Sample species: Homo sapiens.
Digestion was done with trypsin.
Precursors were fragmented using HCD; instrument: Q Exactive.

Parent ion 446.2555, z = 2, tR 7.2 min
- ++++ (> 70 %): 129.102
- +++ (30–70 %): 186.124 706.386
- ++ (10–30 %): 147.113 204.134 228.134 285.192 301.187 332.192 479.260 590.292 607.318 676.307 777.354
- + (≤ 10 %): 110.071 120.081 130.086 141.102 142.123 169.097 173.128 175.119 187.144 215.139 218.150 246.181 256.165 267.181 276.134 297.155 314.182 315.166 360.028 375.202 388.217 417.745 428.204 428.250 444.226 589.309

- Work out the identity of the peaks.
  147.113 y1 +K, 204.134 y2 +G, 332.192 y3 +Q, 479.260 y4 +F, 607.318 y5 +Q, 706.386 y6 +V, 417.745 y7^2 +K, 186.124 b2 +GK, 285.192 b3 +V, 129.102 y1-H2O, 130.086 y1-NH3, 314.182 y3-H2O, 315.166 y3-NH3, 590.292 y5-NH3, 169.097 b2-NH3, 267.181 b3-H2O, 228.134 VQ internal, 276.134 QF internal, 375.202 VQF internal, 120.081 immonium F

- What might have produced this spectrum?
  GKVQFQGK
Confidence: firm, 99%
Alternatives: none